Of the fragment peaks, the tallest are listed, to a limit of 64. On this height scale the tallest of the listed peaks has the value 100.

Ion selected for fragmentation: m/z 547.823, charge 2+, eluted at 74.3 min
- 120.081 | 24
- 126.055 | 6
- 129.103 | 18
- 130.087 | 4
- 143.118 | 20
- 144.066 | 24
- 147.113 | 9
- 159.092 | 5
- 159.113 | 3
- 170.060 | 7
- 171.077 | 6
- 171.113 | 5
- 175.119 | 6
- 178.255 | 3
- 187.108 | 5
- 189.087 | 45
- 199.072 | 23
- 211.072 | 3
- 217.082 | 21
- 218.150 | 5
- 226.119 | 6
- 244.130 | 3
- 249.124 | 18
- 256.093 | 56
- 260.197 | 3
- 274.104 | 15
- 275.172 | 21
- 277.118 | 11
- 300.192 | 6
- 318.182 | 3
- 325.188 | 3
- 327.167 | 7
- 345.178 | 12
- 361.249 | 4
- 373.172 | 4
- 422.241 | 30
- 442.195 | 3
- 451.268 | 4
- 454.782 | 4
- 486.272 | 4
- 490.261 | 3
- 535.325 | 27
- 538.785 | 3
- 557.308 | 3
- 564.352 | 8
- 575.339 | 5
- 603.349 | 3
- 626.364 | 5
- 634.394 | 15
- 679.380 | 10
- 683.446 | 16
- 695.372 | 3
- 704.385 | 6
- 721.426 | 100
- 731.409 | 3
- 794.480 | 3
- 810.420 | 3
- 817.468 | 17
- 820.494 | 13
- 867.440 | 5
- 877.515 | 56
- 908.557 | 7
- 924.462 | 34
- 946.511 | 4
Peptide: WPQPVNILK
ID confidence: high
Runners-up: nothing close
Modifications: none; Elemental formula: C53H83N13O12; Theoretical neutral mass: 1093.6284 Da; Intensity explained: 8%; Bonds covered: 4 of 8; Neutral mass: 1093.631 Da; Residues whose order the peaks leave open: P2-Q3, P4-I7
Labelled peaks:
y1-H2O: 129.103
y1-NH3: 130.087
y1: 147.113
imm W: 159.092
y2: 260.197
y8^2: 454.782
y6: 683.446
y7-NH3: 794.480
y8: 908.557
Another precursor seems to contribute: DTGVSVLFGAK (2+, m/z 547.30): b2 217.082, y2 218.150, b3 274.104, y3 275.172, b4 373.172, y4 422.241, y5 535.325, y6 634.394, y7 721.426, y8 820.494, y9 877.515

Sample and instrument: Derived from Moorella thermoacetica ATCC 39073. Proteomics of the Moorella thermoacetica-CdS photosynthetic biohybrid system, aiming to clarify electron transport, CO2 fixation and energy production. Sample conditions: strain: ATCC 39073. Peptides were generated by digestion with trypsin. Fragmentation by HCD; spectra measured on Orbitrap Fusion Lumos.